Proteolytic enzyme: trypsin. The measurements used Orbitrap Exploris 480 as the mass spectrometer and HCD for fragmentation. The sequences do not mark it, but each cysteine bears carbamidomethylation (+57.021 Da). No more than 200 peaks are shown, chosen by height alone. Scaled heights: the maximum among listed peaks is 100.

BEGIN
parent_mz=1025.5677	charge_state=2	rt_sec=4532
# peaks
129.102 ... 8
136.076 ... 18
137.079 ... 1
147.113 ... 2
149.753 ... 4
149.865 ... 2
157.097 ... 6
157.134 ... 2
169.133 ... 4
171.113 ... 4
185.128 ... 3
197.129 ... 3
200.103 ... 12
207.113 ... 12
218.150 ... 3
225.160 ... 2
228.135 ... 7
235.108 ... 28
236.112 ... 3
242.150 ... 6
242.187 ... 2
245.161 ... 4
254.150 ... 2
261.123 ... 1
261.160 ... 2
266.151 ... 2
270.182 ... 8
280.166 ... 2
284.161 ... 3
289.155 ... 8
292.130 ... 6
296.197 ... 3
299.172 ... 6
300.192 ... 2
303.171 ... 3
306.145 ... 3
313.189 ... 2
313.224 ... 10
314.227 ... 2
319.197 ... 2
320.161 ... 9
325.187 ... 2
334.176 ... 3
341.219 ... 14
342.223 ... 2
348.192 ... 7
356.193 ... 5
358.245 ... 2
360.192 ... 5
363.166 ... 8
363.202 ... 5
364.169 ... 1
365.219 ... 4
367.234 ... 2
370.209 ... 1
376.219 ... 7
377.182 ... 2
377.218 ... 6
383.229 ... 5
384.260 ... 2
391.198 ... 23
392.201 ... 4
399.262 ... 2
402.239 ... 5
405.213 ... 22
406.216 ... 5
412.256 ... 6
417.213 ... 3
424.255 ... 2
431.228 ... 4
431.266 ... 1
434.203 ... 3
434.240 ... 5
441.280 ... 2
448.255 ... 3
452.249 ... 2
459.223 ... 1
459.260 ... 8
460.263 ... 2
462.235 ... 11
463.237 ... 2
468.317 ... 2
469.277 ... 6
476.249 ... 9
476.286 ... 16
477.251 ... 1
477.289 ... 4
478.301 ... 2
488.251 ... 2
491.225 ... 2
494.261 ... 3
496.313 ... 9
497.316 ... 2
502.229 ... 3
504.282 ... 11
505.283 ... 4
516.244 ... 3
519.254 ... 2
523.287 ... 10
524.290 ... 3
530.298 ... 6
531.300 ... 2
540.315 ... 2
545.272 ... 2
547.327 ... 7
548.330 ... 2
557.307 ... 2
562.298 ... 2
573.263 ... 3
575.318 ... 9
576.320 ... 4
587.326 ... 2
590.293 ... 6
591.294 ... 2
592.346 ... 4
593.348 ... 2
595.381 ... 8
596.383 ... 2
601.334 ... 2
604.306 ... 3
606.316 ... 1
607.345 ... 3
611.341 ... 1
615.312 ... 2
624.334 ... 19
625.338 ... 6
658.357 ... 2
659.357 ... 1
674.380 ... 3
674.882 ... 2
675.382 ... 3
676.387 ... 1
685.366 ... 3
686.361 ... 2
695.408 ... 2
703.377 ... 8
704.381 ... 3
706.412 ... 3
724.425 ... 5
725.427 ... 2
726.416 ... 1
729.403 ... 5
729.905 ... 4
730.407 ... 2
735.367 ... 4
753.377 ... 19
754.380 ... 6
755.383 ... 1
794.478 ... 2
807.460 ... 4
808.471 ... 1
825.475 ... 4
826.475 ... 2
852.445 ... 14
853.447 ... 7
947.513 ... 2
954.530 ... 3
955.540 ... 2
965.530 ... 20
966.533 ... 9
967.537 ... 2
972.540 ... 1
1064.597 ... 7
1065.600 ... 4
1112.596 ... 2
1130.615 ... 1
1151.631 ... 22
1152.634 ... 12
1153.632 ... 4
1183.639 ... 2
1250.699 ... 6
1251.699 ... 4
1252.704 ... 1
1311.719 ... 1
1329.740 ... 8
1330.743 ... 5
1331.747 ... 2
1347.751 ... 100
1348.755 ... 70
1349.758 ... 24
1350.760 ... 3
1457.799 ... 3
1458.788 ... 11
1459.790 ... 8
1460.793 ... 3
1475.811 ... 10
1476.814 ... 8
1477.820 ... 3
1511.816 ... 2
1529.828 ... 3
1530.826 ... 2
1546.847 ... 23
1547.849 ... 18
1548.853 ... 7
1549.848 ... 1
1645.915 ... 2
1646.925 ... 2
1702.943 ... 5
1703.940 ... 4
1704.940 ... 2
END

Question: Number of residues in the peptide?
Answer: 20 residues.

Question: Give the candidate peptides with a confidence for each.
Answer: YAIGVAQPVSVLVETFGTAK
How sure: near certain, 99%

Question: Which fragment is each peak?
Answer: y1 147.113 | y2 218.150 | y3 319.197 | y4 376.219 | y5 523.287 | y6 624.334 | y7 753.377 | y8 852.445 | y9 965.530 | y10 1064.597 | y11 1151.631 | y12 1250.699 | y13 1347.751 | y13(2+) 674.380 | y14 1475.811 | y15 1546.847 | y16 1645.915 | y17 1702.943 | b2 235.108 | b3 348.192 | b4 405.213 | b5 504.282 | b6 575.318 | b7 703.377 | y1-18 129.102 | y7-18 735.367 | y9-18 947.513 | y13-18 1329.740 | y14-18 1457.799 | y14-17 1458.788 | y14-18(2+) 729.403 | y15-17 1529.828 | b6-18 557.307 | b7-18 685.366 | a2 207.113 | a4 377.218 | a5 476.286 | a6 547.327 | a7 675.382 | GV internal 157.097 | AI-28 internal 157.134 | PV-28 internal 169.133 | IG internal 171.113 | AI internal 185.128 | PV internal 197.129 | AQ internal 200.103 | GVA internal 228.135 | AIG internal 242.150 | PVS-18 internal 266.151 | IGV internal 270.182 | PVS internal 284.161 | VAQ internal 299.172 | SVL internal 300.192 | TFG internal 306.145 | QPV internal 325.187 | AIGV internal 341.219 | GVAQ internal 356.193 | FGTA internal 377.182 | PVSV internal 383.229 | VSVL internal 399.262 | PVSVL internal 496.313 | PVSVLV internal 595.381 | Imm-Y 136.076 | Imm-Y isotope 137.079 | b2 isotope 236.112 | AIGV internal isotope 342.223 | b4 isotope 406.216 | a5 isotope 477.289 | PVSVL internal isotope 497.316 | b5 isotope 505.283 | y5 isotope 524.290 | a6 isotope 548.330 | b6 isotope 576.320 | PVSVLV internal isotope 596.383 | y6 isotope 625.338 | y13(2+) isotope 674.882 | a7 isotope 676.387 | b7 isotope 704.381 | y14-18(2+) isotope 729.905 | y14-18(2+) 2nd isotope 730.407 | y7 isotope 754.380 | y7 2nd isotope 755.383 | y8 isotope 853.447 | y9 isotope 966.533 | y9 2nd isotope 967.537 | y10 isotope 1065.600 | y11 isotope 1152.634 | y11 2nd isotope 1153.632 | y12 isotope 1251.699 | y12 2nd isotope 1252.704 | y13-18 isotope 1330.743 | y13-18 2nd isotope 1331.747 | y13 isotope 1348.755 | y13 2nd isotope 1349.758 | y13 3rd isotope 1350.760 | y14-17 isotope 1459.790 | y14-17 2nd isotope 1460.793 | y14 isotope 1476.814 | y14 2nd isotope 1477.820 | y15-17 isotope 1530.826 | y15 isotope 1547.849 | y15 2nd isotope 1548.853 | y15 3rd isotope 1549.848 | y16 isotope 1646.925 | y17 isotope 1703.940 | y17 2nd isotope 1704.940

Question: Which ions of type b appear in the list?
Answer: b2, b3, b4, b5, b6 and b7.

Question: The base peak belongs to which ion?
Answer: m/z: 1347.751 | Ion: y13 | Description: the last 13 residues (PVSVLVETFGTAK), charge 1+